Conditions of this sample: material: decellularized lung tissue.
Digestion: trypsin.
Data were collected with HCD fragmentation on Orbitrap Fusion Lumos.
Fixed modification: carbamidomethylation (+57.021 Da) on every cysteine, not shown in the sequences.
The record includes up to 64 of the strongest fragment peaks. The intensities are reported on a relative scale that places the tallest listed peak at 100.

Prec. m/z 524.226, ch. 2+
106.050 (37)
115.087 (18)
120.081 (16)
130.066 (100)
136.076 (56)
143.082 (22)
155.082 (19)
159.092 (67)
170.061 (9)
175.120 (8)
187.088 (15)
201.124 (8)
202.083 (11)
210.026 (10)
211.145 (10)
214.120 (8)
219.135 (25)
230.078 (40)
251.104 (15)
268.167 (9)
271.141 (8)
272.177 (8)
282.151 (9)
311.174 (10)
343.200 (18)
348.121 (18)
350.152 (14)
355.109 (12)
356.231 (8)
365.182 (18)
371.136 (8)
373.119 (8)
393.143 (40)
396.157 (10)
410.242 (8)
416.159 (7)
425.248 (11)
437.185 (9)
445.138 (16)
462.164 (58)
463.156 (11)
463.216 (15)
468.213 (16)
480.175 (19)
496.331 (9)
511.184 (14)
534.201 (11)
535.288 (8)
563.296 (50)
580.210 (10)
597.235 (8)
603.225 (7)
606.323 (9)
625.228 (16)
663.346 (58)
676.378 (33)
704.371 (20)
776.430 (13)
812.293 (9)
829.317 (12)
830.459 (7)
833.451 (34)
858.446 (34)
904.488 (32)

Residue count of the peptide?
Number of residues: 8.

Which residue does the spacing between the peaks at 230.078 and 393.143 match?
The difference is 163.065, which corresponds to tyrosine (Y), residue mass 163.063.

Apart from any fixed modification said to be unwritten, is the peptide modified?
Modifications to report: none.

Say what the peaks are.
106.050 [y1+]; 219.135 [y2+]; 230.078 [b2+]; 393.143 [b3+]; 480.175 [b4+]; 829.317 [b6+]; 201.124 [y2-H2O+]; 462.164 [b4-H2O+]; 625.228 [b5-H2O+]; 812.293 [b6-NH3+]; 202.083 [a2+]; 437.185 [internal SYW]; 136.076 [Imm-Y]; 159.092 [Imm-W]

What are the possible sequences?
NDYSYWLS
Assignment confidence: 0.98

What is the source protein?
Collagen alpha-1(IV) chain (COL4A1, P02462), residues 1517 to 1524 (not unique: other genes encoding it, 2).

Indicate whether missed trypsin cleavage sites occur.
Count: 0.

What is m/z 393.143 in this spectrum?
The peak at m/z 393.143 comes from b3+, that is, the first 3 residues (NDY), charge 1+.